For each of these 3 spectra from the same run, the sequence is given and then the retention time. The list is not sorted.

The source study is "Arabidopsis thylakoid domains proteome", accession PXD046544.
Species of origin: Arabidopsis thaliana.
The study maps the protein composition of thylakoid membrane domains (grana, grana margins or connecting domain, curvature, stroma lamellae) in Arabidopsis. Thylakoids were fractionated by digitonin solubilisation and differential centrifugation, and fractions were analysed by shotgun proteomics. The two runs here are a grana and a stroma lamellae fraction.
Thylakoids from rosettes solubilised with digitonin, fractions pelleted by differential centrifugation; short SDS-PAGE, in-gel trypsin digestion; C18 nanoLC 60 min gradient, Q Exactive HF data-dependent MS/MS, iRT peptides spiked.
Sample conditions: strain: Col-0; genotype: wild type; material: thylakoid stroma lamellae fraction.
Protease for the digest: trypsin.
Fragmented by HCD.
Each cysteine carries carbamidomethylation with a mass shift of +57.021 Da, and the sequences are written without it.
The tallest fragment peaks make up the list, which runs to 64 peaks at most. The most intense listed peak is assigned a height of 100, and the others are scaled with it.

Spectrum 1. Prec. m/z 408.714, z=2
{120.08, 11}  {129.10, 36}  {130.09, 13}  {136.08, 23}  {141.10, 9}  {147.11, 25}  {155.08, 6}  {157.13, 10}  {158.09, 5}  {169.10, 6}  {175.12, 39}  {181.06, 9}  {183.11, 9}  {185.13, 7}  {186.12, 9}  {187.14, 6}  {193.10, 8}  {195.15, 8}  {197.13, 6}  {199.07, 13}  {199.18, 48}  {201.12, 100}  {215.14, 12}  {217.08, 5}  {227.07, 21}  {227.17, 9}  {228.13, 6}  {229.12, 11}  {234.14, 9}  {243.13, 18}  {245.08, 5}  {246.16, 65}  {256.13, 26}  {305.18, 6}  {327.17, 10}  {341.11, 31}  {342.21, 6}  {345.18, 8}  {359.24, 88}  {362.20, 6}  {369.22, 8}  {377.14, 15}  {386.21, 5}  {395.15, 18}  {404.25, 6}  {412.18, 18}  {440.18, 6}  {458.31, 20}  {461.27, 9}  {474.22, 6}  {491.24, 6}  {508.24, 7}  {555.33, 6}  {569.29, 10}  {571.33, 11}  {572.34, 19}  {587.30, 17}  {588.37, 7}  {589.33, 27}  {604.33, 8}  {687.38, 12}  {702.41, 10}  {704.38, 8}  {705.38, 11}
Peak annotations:
- 175.12: y1
- 246.16: y2
- 359.24: y3
- 458.31: y4
- 572.34: y5
- 687.38: y6
- 245.08: b2
- 158.09: y1-NH3
- 342.21: y3-NH3
- 227.07: b2-H2O
- 341.11: b3-H2O
- 440.18: b4-H2O
- 217.08: a2
Best hit: EDNVLAR
P(correct): 99%
Retention time: 12.6 min

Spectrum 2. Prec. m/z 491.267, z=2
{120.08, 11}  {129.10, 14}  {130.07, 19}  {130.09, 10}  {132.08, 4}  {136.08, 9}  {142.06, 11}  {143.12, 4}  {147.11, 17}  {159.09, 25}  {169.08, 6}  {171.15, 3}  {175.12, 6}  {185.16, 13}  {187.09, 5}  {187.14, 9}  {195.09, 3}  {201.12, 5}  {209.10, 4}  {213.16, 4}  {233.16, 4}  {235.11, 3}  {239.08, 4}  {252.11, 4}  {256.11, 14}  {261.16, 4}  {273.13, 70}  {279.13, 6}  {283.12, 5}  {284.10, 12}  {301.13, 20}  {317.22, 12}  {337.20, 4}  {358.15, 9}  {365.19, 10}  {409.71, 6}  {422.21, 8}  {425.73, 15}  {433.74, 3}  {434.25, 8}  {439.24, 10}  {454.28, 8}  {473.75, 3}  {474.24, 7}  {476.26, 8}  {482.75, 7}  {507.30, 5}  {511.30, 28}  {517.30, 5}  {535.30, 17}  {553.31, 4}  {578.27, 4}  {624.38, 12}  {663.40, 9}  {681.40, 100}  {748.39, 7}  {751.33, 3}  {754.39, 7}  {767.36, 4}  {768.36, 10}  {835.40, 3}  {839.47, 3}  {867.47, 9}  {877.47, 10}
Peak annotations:
- 147.11: y1
- 317.22: y3
- 454.28: y4
- 511.30: y5
- 624.38: y6
- 681.40: y7
- 434.25: y8++
- 301.13: b2
- 358.15: b3
- 129.10: y1-H2O
- 130.09: y1-NH3
- 425.73: y8-NH3++
- 283.12: b2-H2O
- 284.10: b2-NH3
- 273.13: a2
- 482.75: precursor-NH3++
- 195.09: int. GH
- 252.11: int. GHG
- 365.19: int. GIGH
- 159.09: imm(W)
Best hit: NWGIGHGIK
P(correct): 99%
Retention time: 23.1 min

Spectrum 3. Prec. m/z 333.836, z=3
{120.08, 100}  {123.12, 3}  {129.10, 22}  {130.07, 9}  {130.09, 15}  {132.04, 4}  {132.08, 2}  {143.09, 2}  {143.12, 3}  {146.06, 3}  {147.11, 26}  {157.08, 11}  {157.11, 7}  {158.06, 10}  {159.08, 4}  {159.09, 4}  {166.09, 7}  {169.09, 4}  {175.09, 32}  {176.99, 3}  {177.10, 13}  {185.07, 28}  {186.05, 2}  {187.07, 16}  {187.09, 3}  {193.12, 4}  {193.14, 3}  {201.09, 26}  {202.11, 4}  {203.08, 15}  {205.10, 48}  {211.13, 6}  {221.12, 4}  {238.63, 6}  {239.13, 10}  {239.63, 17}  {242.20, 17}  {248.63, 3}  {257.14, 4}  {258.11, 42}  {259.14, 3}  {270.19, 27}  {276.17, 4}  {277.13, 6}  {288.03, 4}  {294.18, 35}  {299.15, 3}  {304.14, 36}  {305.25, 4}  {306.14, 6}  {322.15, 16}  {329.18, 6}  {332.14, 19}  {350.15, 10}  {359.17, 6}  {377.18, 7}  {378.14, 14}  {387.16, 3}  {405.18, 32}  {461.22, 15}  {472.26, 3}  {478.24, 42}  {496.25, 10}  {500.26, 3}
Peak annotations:
- 147.11: y1
- 294.18: y2
- 496.25: y3
- 248.63: y3++
- 205.10: b2
- 405.18: b4
- 129.10: y1-H2O
- 130.09: y1-NH3
- 276.17: y2-H2O
- 478.24: y3-H2O
- 187.09: b2-H2O
- 387.16: b4-H2O
- 177.10: a2
- 306.14: a3
- 377.18: a4
- 258.11: int. GEA
- 120.08: imm(F)
- 159.09: imm(W)
Best hit: FGEAVW(ox)FK
P(correct): 90%
Retention time: 34.6 min